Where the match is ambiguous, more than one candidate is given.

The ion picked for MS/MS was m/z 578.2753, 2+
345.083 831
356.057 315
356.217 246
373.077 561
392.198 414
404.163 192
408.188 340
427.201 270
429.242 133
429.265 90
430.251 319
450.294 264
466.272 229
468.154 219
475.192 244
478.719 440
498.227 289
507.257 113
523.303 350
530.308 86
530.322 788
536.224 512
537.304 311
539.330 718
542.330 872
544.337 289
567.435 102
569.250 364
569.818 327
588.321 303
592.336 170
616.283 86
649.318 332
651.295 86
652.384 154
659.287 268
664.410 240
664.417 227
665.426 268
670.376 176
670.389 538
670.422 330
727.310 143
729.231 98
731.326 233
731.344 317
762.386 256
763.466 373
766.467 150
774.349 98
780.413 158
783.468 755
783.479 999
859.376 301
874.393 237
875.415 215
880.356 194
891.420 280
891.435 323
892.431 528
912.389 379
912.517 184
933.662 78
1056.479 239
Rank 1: Y[Phospho]ELQLANPK [almost certain]
Calculated monoisotopic mass: 1154.5373 Da; Mass error: -1.1 ppm; Cleavages seen: 6 of 8; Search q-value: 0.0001; From protein: Pre-mRNA-processing-splicing factor 8 (PRPF8, Q6P2Q9); Location: 2294-2302; Organism: Homo sapiens; Precursor neutral mass: 1154.536 Da
Identified fragments:
345.083	a2
373.077	b2
429.242	y4
468.154	b3-H2O
542.330	y5
670.389	y6
727.310	b5
783.468	y7
912.389	b7
912.517	y8

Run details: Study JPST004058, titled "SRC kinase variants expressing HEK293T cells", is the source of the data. Source species: Homo sapiens. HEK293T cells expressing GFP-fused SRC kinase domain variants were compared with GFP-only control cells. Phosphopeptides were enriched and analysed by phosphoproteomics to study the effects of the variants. Experimental condition: strain: HEK293T; material: cell lysate; extract: TiO2 phosphopeptide enrichment. Cleaved with trypsin.